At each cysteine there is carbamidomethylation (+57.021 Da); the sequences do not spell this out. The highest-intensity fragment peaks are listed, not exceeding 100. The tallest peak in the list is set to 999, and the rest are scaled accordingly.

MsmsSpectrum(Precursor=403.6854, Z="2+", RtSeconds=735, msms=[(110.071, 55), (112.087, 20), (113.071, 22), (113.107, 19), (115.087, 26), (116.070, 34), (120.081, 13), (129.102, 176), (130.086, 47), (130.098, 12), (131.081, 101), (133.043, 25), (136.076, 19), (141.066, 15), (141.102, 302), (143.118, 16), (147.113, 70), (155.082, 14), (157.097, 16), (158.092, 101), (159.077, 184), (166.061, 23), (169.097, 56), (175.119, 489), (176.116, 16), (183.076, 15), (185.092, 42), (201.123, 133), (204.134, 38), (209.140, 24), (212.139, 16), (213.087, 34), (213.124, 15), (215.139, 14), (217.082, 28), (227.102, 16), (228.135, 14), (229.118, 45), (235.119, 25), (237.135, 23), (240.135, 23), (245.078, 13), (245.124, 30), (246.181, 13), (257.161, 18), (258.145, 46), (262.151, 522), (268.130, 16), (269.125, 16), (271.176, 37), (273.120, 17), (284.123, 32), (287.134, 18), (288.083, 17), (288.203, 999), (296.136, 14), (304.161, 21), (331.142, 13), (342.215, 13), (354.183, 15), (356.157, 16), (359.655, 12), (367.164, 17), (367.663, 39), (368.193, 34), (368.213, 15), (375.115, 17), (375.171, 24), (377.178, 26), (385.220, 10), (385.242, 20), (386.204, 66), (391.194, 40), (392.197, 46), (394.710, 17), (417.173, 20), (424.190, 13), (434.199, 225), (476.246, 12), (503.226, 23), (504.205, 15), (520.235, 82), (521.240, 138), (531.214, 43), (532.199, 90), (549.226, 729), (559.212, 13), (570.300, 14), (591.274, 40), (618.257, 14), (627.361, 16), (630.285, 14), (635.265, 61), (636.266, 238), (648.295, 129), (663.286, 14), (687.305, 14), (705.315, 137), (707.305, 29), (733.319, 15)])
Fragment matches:
175.119	y1 +R
262.151	y2 +S
377.178	y3 +D
434.199	y4 +G
549.226	y5 +N(deam)
648.295	y6 +V
705.315	y7 +G
159.077	b2 +TG
258.145	b3 +V
158.092	y1-NH3
245.124	y2-NH3
417.173	y4-NH3
531.214	y5-H2O
532.199	y5-NH3
630.285	y6-H2O
687.305	y7-H2O
141.066	b2-H2O
240.135	b3-H2O
131.081	a2
129.102	internal-GV-CO
157.097	internal-GV
288.083	internal-N(deam)GD
375.115	internal-N(deam)GDS
112.087	immonium R-NH3
Best candidate: TGVN(deam)GDSR
Estimated confidence: 99%
Modified residues: deamidation on N4
Chemical formula: C30H51N11O15
Error: -0.5 ppm
Bond coverage: 7 of 7
Organism: Homo sapiens
Residues the ladder does not order: none

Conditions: Source organism: Homo sapiens. Sample conditions: clinical group: histologically normal; time: adult; material: urinary bladder; extract: SDS-PAGE gel protein fractionation; method: gel fractionation, LTQ Orbitrap Elite; fraction: 19. Proteins were cut into peptides with trypsin. Fragmentation: HCD.